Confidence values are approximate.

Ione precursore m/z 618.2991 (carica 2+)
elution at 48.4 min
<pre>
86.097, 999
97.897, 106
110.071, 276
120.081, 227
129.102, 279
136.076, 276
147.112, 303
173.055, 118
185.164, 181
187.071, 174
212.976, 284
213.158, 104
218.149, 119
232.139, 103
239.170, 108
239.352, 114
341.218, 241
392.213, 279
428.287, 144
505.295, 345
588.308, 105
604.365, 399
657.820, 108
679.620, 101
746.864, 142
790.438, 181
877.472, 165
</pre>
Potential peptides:
- ADGDSWVLSGTK - 99%
Modifications: none
Elemental formula: C53H82N14O20
Cleavages seen: 7 of 11
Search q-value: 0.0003
Taxon: Bos taurus
Observed mass: 1234.584 Da
Order taken from the database: A1-D2, G3-D4, S9-T11
Labelled peaks: 86.10 -> imm. L/I, 129.10 -> y(1)-H2O+, 147.11 -> y(1)+, 173.06 -> DG internal, 185.16 -> VL-CO internal, 187.07 -> b(2)+, 213.16 -> VL internal, 392.21 -> y(4)+, 505.30 -> y(5)+, 604.37 -> y(6)+, 790.44 -> y(7)+, 877.47 -> y(8)+

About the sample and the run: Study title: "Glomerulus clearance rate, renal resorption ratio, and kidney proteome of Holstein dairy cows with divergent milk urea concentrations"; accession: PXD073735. The sample derives from Bos taurus. Sample details: strain: German Holstein; material: kidney cortex and medulla; medium: total mixed ration, 15% crude protein. Proteins were digested with trypsin. Instrument used: Q Exactive HF.